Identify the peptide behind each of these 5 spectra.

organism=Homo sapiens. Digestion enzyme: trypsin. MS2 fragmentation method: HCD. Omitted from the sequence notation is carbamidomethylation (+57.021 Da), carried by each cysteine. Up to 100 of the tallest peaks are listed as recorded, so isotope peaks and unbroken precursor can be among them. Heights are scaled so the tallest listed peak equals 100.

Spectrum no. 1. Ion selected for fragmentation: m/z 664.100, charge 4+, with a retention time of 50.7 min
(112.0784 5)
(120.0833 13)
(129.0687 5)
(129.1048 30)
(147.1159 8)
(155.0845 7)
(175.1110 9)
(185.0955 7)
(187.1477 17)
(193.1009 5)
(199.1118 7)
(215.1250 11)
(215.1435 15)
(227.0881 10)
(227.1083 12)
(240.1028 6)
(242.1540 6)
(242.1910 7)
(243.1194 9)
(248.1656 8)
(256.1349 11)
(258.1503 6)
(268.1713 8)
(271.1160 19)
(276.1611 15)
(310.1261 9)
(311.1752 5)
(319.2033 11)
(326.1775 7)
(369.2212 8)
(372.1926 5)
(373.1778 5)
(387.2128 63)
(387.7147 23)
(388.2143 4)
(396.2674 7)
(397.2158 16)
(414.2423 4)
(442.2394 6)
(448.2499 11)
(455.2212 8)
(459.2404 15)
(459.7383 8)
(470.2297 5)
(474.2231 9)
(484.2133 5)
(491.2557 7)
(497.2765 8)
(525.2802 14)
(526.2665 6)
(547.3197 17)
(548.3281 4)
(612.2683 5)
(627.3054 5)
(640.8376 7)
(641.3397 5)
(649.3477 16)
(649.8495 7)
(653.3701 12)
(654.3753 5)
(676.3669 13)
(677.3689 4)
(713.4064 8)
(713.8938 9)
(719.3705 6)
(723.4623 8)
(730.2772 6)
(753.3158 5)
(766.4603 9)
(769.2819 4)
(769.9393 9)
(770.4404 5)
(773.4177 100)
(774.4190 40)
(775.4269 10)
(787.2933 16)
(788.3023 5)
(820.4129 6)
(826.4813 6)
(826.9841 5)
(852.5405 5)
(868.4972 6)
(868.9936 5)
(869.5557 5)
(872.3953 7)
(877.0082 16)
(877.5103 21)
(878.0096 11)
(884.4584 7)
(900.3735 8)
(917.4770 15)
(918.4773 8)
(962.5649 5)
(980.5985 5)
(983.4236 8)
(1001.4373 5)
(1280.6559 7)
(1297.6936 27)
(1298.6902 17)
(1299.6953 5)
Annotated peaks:
- 129.1048: y1-H2O
- 147.1159: y1
- 187.1477: a2
- 215.1435: b2
- 248.1656: y2
- 268.1713: PGL internal
- 319.2033: y3
- 326.1775: PEV internal
- 387.2128: y7++
- 387.7147: y7++ isotope
- 388.2143: y7++ 2nd isotope
- 396.2674: LKPG internal
- 397.2158: PGLE internal
- 442.2394: y8-H2O++
- 448.2499: y4
- 455.2212: PEVE internal
- 484.2133: EQPE internal
- 525.2802: PGLEQ internal
- 547.3197: y5
- 548.3281: y5 isotope
- 627.3054: PEVEAT internal
- 640.8376: y12-NH3++
- 641.3397: y12-NH3++ isotope
- 649.3477: y12++
- 649.8495: y12++ isotope
- 676.3669: y6
- 677.3689: y6 isotope
- 769.9393: y14++
- 770.4404: y14++ isotope
- 773.4177: y7
- 774.4190: y7 isotope
- 775.4269: y7 2nd isotope
- 826.4813: y15++
- 826.9841: y15++ isotope
- 868.4972: y16-NH3++
- 868.9936: y16-NH3++ isotope
- 877.0082: y16++
- 877.5103: y16++ isotope
- 878.0096: y16++ 2nd isotope
- 884.4584: y8-NH3
- 1280.6559: y12-NH3
- 1297.6936: y12
- 1298.6902: y12 isotope
- 1299.6953: y12 2nd isotope
Top hit: LTGAGGGGCGITLLKPGLEQPEVEATK
Estimated confidence: 90%
Alternatives: none found
Measured neutral mass: 2652.371 Da

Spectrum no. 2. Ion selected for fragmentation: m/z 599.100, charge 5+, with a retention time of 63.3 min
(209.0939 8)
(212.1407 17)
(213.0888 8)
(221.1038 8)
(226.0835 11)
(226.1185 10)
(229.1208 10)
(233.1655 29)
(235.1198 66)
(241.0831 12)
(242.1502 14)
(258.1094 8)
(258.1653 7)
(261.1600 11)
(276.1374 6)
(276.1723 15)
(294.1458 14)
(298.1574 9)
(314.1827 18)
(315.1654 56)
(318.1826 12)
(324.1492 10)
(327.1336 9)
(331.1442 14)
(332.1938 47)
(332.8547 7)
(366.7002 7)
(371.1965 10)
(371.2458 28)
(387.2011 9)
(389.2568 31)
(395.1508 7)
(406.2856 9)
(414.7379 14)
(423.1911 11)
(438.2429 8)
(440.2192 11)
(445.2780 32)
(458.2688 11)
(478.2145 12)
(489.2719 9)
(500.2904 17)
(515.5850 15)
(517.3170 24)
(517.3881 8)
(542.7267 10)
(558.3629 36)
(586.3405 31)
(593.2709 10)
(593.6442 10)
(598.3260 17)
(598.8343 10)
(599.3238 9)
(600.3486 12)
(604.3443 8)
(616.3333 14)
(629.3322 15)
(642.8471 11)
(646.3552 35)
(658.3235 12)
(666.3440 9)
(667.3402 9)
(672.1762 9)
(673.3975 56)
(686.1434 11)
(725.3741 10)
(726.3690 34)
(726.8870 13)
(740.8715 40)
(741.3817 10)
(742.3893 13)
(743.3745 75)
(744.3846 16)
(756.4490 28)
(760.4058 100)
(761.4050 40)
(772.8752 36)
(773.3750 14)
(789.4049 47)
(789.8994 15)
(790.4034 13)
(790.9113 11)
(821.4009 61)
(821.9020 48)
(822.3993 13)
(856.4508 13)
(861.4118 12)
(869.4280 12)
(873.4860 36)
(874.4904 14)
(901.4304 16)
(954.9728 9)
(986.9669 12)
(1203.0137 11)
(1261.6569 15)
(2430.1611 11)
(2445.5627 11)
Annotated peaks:
- 229.1208: DL internal
- 233.1655: FI-CO internal
- 235.1198: PH internal
- 242.1502: IQ internal
- 258.1094: QE internal
- 261.1600: FI internal
- 276.1723: b2
- 314.1827: y3-H2O
- 315.1654: y3-NH3
- 318.1826: IFG internal
- 331.1442: GIC internal
- 332.1938: y3
- 371.1965: IQE internal
- 371.2458: b3-H2O
- 387.2011: y10+++
- 389.2568: b3
- 395.1508: CPH internal
- 445.2780: y4
- 458.2688: y8++
- 478.2145: FGIC internal
- 500.2904: b4-NH3
- 515.5850: y13+++
- 517.3170: b4
- 558.3629: y5
- 629.3322: b5-NH3
- 646.3552: b5
- 673.3975: y6
- 740.8715: y13-CH4SO++
- 742.3893: b6-H2O
- 743.3745: b6-NH3
- 744.3846: b6-NH3 isotope
- 760.4058: b6
- 761.4050: b6 isotope
- 772.8752: y13++
- 773.3750: y13++ isotope
- 789.4049: y14-CH4SO++
- 789.8994: y14-CH4SO++ isotope
- 790.4034: y14-CH4SO++ 2nd isotope
- 790.9113: y14-CH4SO++ 3rd isotope
- 821.4009: y14++
- 821.9020: y14++ isotope
- 822.3993: y14++ 2nd isotope
- 856.4508: b7-NH3
- 873.4860: b7
- 874.4904: b7 isotope
Top hit: KFIQENIFGICPHM[Oxidation]TEDNKDLIQGK
Estimated confidence: 99%
Alternatives: none found
Measured neutral mass: 2990.464 Da

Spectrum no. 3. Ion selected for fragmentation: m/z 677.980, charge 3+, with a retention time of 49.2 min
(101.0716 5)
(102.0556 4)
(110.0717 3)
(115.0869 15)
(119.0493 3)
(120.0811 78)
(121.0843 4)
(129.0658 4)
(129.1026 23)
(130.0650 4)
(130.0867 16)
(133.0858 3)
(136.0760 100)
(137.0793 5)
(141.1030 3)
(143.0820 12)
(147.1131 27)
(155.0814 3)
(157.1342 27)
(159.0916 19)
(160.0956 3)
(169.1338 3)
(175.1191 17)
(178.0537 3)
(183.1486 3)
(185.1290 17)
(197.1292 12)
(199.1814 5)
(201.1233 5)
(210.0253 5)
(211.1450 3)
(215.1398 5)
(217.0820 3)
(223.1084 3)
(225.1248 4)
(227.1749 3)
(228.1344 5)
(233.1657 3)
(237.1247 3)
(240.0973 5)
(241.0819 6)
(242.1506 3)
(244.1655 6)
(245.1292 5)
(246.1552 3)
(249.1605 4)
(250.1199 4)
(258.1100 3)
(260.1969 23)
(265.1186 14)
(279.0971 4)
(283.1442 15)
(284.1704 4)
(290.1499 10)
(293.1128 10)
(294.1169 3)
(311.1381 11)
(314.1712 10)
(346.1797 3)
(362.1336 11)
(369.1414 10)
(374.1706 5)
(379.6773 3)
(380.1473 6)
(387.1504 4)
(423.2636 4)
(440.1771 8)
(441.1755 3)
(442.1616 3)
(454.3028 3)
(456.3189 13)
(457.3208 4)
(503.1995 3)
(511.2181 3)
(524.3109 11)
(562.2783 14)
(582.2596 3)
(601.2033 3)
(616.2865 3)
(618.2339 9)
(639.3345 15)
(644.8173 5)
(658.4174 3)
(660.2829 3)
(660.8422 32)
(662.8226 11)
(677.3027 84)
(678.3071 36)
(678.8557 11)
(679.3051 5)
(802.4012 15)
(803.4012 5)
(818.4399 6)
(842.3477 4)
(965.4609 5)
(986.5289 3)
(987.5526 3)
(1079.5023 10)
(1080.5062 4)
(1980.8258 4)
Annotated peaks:
- 102.0556: E immonium
- 115.0869: a2
- 120.0811: F immonium
- 121.0843: F immonium isotope
- 129.1026: y1-H2O
- 130.0867: y1-NH3
- 136.0760: Y immonium
- 137.0793: Y immonium isotope
- 143.0820: b2
- 147.1131: y1
- 217.0820: DT internal
- 228.1344: IN internal
- 237.1247: TY-CO internal
- 260.1969: y2
- 265.1186: TY internal
- 279.0971: YD internal
- 283.1442: FY-CO internal
- 290.1499: b3
- 293.1128: YE internal
- 294.1169: YE internal isotope
- 311.1381: FY internal
- 362.1336: YDT-H2O internal
- 380.1473: YDT internal
- 423.2636: y3
- 441.1755: NYY internal
- 442.1616: YYD internal
- 511.2181: AFYE internal
- 524.3109: y4
- 582.2596: b5
- 639.3345: y5
- 802.4012: y6
- 803.4012: y6 isotope
- 965.4609: y7
- 1079.5023: y8
- 1080.5062: y8 isotope
Top hit: AAFYEEQ[Deamidated]INYYDTYIK
Estimated confidence: 95%
Alternatives: none found
Measured neutral mass: 2030.918 Da

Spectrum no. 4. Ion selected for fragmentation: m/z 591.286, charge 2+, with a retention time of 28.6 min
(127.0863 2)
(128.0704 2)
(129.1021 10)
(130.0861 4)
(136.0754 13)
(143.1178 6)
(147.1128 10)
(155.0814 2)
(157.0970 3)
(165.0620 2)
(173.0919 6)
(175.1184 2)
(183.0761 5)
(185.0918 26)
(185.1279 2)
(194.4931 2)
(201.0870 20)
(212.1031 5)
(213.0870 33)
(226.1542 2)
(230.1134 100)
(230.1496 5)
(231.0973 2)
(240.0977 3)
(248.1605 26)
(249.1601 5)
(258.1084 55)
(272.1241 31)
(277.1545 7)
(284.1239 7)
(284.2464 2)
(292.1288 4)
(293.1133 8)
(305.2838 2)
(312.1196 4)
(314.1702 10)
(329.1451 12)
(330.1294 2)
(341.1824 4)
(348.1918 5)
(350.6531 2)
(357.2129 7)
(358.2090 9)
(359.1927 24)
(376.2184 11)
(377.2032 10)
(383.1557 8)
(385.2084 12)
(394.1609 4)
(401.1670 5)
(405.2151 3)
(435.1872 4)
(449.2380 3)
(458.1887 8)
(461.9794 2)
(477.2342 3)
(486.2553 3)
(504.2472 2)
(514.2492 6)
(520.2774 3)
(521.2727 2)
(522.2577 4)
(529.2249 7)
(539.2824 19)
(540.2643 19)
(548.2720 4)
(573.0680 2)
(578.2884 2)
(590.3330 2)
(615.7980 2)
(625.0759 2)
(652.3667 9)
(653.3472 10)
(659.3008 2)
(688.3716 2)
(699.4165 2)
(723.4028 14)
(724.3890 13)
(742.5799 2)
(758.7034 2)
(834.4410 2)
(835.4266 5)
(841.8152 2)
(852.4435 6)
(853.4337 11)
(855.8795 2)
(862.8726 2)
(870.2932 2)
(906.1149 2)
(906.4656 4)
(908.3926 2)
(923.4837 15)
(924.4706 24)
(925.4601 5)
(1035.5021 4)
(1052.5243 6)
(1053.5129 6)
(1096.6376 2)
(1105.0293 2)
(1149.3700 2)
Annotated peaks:
- 129.1021: y1-H2O
- 130.0861: y1-NH3
- 136.0754: Y immonium
- 147.1128: y1
- 230.1496: y2-H2O
- 231.0973: a2
- 248.1605: y2
- 272.1241: AEA internal
- 312.1196: b3-H2O
- 314.1702: EAL internal
- 330.1294: b3
- 348.1918: ALY internal
- 358.2090: y3-H2O
- 359.1927: y3-NH3
- 376.2184: y3
- 385.2084: AEAL internal
- 401.1670: EAEA internal
- 405.2151: LYQ internal
- 477.2342: EALY internal
- 521.2727: y4-H2O
- 522.2577: y4-NH3
- 539.2824: y4
- 652.3667: y5
- 723.4028: y6
- 834.4410: y7-H2O
- 835.4266: y7-NH3
- 852.4435: y7
- 923.4837: y8
- 1035.5021: y9-NH3
- 1052.5243: y9
Top hit: [Acetyl]-SEAEALYQTK
Estimated confidence: 99%
Alternatives: none found
Measured neutral mass: 1180.557 Da

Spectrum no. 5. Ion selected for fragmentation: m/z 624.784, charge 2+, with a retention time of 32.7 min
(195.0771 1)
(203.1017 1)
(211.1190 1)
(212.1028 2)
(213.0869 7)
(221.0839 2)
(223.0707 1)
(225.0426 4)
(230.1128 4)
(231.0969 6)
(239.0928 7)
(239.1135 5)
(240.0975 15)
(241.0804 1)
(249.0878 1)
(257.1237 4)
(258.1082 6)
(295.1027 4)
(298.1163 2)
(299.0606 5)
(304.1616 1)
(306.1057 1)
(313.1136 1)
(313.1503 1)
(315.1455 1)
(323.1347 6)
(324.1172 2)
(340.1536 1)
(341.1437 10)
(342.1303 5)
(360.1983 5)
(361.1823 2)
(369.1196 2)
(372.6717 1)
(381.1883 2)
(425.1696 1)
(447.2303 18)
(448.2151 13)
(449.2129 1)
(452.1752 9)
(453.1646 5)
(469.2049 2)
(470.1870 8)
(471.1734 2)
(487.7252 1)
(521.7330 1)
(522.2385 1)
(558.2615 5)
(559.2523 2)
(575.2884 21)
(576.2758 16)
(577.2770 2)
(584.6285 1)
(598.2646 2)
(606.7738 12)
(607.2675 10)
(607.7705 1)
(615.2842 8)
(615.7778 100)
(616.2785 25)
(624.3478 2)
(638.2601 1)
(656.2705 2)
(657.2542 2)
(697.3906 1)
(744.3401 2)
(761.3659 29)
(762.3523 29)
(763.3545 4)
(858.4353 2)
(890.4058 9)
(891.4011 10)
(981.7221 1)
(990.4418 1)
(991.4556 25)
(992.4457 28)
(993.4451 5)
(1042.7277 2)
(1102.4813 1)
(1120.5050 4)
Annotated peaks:
- 203.1017: Q[Deamidated]T-CO internal
- 213.0869: Q[Deamidated]T-H2O internal
- 230.1128: a2
- 231.0969: Q[Deamidated]T internal
- 240.0975: b2-H2O
- 241.0804: b2-NH3
- 258.1082: b2
- 315.1455: WQ internal
- 341.1437: b3-H2O
- 342.1303: b3-NH3
- 360.1983: y3
- 372.6717: y6-NH3++
- 381.1883: y6++
- 447.2303: y4
- 470.1870: b4-H2O
- 471.1734: b4-NH3
- 487.7252: y8-NH3++
- 558.2615: y5-NH3
- 575.2884: y5
- 615.7778: p-H2O++
- 616.2785: p-H2O++ isotope
- 656.2705: b5-H2O
- 657.2542: b5-NH3
- 744.3401: y6-NH3
- 761.3659: y6
- 890.4058: y7
- 891.4011: y7 isotope
- 991.4556: y8
- 1102.4813: y9-H2O
- 1120.5050: y9
Top hit: QQ[Deamidated]TEWQSGQR
Estimated confidence: 95%
Alternatives: none found
Measured neutral mass: 1247.553 Da